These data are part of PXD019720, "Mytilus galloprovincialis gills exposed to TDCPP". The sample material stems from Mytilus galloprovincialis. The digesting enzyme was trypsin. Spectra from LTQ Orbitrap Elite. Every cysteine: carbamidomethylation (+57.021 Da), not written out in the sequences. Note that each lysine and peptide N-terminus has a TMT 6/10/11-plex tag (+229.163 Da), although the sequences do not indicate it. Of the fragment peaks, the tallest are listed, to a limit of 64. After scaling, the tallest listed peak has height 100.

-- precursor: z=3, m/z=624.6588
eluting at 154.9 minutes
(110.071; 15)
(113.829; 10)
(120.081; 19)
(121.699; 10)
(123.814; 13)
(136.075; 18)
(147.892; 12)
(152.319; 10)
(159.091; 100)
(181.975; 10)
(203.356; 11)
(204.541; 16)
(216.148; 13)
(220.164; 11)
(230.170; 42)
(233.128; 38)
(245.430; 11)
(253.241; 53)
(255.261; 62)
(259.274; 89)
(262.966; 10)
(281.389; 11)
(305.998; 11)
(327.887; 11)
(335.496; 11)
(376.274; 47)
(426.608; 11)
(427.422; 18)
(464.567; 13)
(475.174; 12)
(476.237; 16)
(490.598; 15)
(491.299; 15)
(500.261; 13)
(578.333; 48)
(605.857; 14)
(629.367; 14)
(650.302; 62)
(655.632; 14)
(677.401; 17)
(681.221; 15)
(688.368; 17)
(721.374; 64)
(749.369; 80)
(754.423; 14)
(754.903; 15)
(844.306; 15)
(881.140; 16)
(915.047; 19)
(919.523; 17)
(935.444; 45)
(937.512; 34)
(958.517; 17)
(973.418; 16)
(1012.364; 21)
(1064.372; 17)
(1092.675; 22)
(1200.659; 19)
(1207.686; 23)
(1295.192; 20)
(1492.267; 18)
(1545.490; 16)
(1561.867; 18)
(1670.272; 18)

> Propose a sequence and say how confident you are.
  MDSSVWPYVSDK [99%]

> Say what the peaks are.
376.274 is y1 | 491.299 is y2 | 578.333 is y3 | 677.401 is y4 | 937.512 is y6 | 476.237 is b2 | 650.302 is b4 | 749.369 is b5 | 935.444 is b6 | 721.374 is a5 | 136.075 is imm(Y) | 159.091 is imm(W) | 230.170 is cleaved tag

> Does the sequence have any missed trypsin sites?
Zero missed sites.

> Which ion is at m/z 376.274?
m/z: 376.274 | Ion: y1 | Description: the last residue (K), charge 1+